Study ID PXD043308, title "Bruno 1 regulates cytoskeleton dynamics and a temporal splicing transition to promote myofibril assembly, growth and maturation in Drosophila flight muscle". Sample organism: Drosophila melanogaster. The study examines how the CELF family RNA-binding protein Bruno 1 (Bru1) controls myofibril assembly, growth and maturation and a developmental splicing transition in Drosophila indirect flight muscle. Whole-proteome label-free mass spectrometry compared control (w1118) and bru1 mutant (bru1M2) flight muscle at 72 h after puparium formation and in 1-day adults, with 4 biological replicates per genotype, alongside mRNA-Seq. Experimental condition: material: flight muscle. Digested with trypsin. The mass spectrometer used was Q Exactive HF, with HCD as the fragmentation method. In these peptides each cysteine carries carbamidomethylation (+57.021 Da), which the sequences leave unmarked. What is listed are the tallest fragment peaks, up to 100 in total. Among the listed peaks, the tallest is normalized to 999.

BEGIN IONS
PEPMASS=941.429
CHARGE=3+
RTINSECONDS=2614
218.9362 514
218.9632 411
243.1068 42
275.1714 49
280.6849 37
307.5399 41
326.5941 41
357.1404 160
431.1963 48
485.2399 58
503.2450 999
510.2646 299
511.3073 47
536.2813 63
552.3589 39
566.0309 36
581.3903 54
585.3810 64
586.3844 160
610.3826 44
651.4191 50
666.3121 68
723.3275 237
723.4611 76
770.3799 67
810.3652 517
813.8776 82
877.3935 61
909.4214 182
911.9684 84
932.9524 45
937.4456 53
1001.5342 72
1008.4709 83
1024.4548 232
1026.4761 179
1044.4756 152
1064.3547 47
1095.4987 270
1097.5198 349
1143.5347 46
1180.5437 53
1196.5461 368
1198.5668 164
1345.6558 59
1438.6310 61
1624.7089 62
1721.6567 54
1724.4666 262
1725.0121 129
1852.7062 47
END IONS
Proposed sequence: LLGHGSESSSAATGENQTADVSGYPSGDK
Reliability: probable, 90%
Could also be: none close
Modifications: none | Elemental formula: C115H180N34O49 | Share of listed intensity explained: 57% | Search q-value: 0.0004 | Protein: Small ribosomal subunit protein mS31 (mRpS31, Q95S88) | Location: 132-160 | Organism: Drosophila melanogaster | Neutral mass: 2821.265 Da | Order not fixed by the main ion series: L1-A11, G14-E15, N16-Q17, P25-K29
Ion assignments: 503.2450 is y5+; 666.3121 is y6+; 723.3275 is y7+; 810.3652 is y8+; 909.4214 is y9+; 1024.4548 is y10+; 1095.4987 is y11+; 1196.5461 is y12+; 1438.6310 is y14+; 1624.7089 is y16+; 1026.4761 is b11+; 1097.5198 is b12+; 1198.5668 is b13+; 813.8776 is b17++; 485.2399 is y5-H2O+; 937.4456 is b10-H2O+; 1008.4709 is b11-H2O+; 1180.5437 is b13-H2O+; 243.1068 is internal-NQ; 357.1404 is internal-PSGD